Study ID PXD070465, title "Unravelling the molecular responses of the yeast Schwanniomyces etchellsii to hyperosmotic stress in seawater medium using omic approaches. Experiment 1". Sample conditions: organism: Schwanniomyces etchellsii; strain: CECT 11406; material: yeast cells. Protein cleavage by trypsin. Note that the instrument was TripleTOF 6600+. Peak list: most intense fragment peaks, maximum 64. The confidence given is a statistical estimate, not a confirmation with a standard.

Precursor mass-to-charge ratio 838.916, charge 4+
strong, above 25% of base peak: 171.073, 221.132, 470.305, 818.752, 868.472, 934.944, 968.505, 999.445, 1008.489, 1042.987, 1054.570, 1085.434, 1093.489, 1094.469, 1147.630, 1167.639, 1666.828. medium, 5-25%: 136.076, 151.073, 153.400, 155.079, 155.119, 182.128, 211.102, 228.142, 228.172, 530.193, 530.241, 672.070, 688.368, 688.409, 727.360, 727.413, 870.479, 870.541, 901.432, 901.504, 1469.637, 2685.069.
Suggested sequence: KVLEAVNNWLTSEDSSDYFVSHIDISANAK (prob. 90%)
Mods: none
Elemental formula: C148H226N38O51
Calculated monoisotopic mass: 3351.6259 Da
Bonds covered: 10 of 29
Measured neutral mass: 3351.635 Da
Order not shown by the fragments: K1-V2, L3-E4, A5-N8, D14-S15, S16-S21, H22-K30
Annotation: y9 968.505, y15 1666.828, y17²⁺ 934.944, y18²⁺ 999.445, y19²⁺ 1042.987, y20²⁺ 1093.489, b2 228.172, b4 470.305, b8 868.472, b9 1054.570, b10 1167.639, immonium Y 136.076